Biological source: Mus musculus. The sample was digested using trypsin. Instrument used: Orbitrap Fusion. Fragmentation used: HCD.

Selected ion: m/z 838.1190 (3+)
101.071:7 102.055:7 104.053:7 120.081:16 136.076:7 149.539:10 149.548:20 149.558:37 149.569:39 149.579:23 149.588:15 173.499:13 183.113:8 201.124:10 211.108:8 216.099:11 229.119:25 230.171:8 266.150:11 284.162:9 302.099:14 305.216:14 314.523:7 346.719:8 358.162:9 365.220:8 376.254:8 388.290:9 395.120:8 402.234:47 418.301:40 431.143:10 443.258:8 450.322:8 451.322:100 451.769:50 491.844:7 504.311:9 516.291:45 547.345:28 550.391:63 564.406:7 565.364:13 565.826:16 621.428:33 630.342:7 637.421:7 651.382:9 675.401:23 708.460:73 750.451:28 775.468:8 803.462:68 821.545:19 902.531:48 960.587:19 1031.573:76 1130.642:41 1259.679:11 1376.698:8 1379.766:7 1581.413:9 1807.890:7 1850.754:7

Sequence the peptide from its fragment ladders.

Since the precursor at m/z 838.1190 has charge 3+, its neutral mass is 2511.335 Da.

y-ion ladder, read starting at the C-terminus, from H2O plus a proton (19.018):
y1 451.322: +432.304 = K(+304.21)
y2 550.391: +99.069 = V
y3 621.428: +71.037 = A
y4 708.460: +87.032 = S
y5 821.545: +113.085 = L/I
Spacing between the final y ion and MH+: 1690.80 = a gap that this step does not resolve

b ions in order from the N-terminus, measured from a proton (1.007):
b1 418.301: +417.294 = L/I with the terminal +304.21
b2 547.345: +129.044 = E
b3 675.401: +128.056 = Q
b4 803.462: +128.061 = Q
b5 902.531: +99.069 = V
b6 1031.573: +129.042 = E
b7 1130.642: +99.069 = V
b8 1259.679: +129.037 = E

Across the two ladders, b 1259.679 to the complement of y 821.545: 432.13 = a gap that this step does not resolve

Together the steps give (+304.21)-LEQQVEVE(432.13 Da)LSAVK(+304.21), with each open stretch written as its mass. Leu and Ile weigh the same, so both are written L.

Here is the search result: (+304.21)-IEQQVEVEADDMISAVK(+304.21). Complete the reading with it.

432.13: ADDM, 432.131 by calculation
The whole peptide comes to 2511.339 Da, against 2511.335 measured.

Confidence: 99%
Fragment matches: [(101.071, "imm Q"), (102.055, "imm E"), (104.053, "imm M"), (183.113, "internal-IS-H2O"), (201.124, "internal-IS"), (211.108, "internal-VE-H2O"), (229.119, "internal-VE"), (302.099, "internal-ADD"), (305.216, "intact tag"), (358.162, "internal-EVE"), (418.301, "b1"), (431.143, "internal-EADD"), (451.322, "y1"), (547.345, "b2"), (550.391, "y2"), (621.428, "y3"), (675.401, "b3"), (708.460, "y4"), (775.468, "a4"), (803.462, "b4"), (821.545, "y5"), (902.531, "b5"), (1031.573, "b6"), (1130.642, "b7"), (1259.679, "b8")]